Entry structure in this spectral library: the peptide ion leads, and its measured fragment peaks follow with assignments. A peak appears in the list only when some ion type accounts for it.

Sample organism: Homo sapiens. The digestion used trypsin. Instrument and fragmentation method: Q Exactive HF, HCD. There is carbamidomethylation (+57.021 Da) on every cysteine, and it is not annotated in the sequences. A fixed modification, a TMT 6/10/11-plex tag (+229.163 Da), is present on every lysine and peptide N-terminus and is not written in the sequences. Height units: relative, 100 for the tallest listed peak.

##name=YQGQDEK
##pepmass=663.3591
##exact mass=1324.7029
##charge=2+
peak_mz     norm. int.  Ion
-----------------------------------
136.076     2           Y immonium
230.170     100         tag ion
365.238     17          a1
376.275     23          y1
393.233     23          b1
487.307     3           y2-H2O
493.297     7           a2
505.318     31          y2
521.292     17          b2
578.313     7           b3
620.344     10          y3
654.352     1           prec-H2O^2
654.845     3           prec-NH3^2
678.376     6           a4
706.372     7           b4
748.405     3           y4
804.373     2           b5-NH3
805.424     17          y5
821.398     29          b5
915.472     3           y6-H2O
916.457     9           y6-NH3
922.447     2           a6
933.483     6           y6
950.441     7           b6
//
Probability: 99%

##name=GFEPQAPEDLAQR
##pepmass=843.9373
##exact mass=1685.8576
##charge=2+
peak_mz     norm. int.  Ion
-----------------------------------
120.081     9           F immonium
158.092     10          y1-NH3
175.119     46          y1
185.127     12          int(LA)
199.108     5           int(EP-CO)
200.103     8           int(QA)
226.118     19          int(PQ)
227.103     10          int(EP)
230.170     95          tag ion
259.197     12          a1
286.151     16          y2-NH3
287.191     40          b1
297.156     18          int(PQA)
303.177     7           y2
342.129     49          int(PED)
357.187     7           y3-NH3
374.214     8           y3
406.265     41          a2
413.167     8           int(APED)
434.260     39          b2
455.213     11          int(PEDL)
470.272     6           y4-NH3
487.299     100         y4
526.251     7           int(PEDLA)
535.308     49          a3
563.303     78          b3
602.325     16          y5
660.356     11          b4
760.419     15          a5
788.414     45          b5
828.421     27          y7
831.456     15          a6
859.450     39          b6
899.458     14          y8
1107.546    5           y10-NH3
1124.569    67          y10
1200.574    20          b9
1253.611    6           y11
//
Probability: 99%

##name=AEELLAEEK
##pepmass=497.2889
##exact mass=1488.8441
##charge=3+
peak_mz     norm. int.  Ion
-----------------------------------
157.134     2           int(LA-CO)
173.092     10          int(AE-CO)
185.127     5           int(LA)
201.087     9           int(AE)
230.170     31          tag ion
244.157     2           y2-H2O^2
273.212     4           a1
301.207     8           b1
359.249     2           y1-NH3
376.275     45          y1
402.255     4           a2
430.250     25          b2
487.307     10          y2-H2O
505.318     36          y2
531.298     24          a3
559.292     100         b3
616.350     8           y3-H2O
634.361     19          y3
644.381     16          a4
654.365     2           b4-H2O
672.376     67          b4
687.388     2           y4-H2O
705.398     19          y4
757.465     3           a5
785.460     13          b5
818.484     2           y5
856.497     3           b6
//
Probability: 99%

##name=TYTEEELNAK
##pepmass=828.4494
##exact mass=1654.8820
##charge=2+
peak_mz     norm. int.  Ion
-----------------------------------
136.076     7           Y immonium
230.170     100         tag ion
231.097     4           int(TE)
259.093     4           int(EE)
303.223     18          a1
331.218     35          b1
376.276     28          y1
447.313     22          y2
466.286     8           a2
476.271     3           b2-H2O
494.281     19          b2
544.329     4           y3-NH3
561.356     22          y3
567.333     5           a3
577.318     3           b3-H2O
595.329     12          b3
674.440     14          y4
696.376     9           a4
706.360     3           b4-H2O
724.371     21          b4
785.473     3           y5-H2O
803.482     10          y5
819.444     3           prec-H2O^2
825.419     8           a5
835.402     2           b5-H2O
853.414     26          b5
932.524     8           y6
954.460     11          a6
982.457     35          b6
1061.567    5           y7
1067.545    4           a7
1095.540    14          b7
1162.615    8           y8
1209.583    12          b8
1280.622    5           b9
1325.677    5           y9
//
Probability: 99%

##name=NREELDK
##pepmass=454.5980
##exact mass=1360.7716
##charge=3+
peak_mz     norm. int.  Ion
-----------------------------------
112.087     5           R-NH3 immonium
230.170     56          tag ion
250.661     11          b2^2
315.182     10          b3^2
344.213     12          b1
376.275     100         y1
379.703     36          b4^2
436.245     5           b5^2
474.277     8           y2-NH3
483.288     27          b2-NH3
491.302     52          y2
493.759     45          b6^2
604.387     13          y3
612.330     30          b3-NH3
741.372     26          b4-NH3
758.399     6           b4
//
Probability: 99%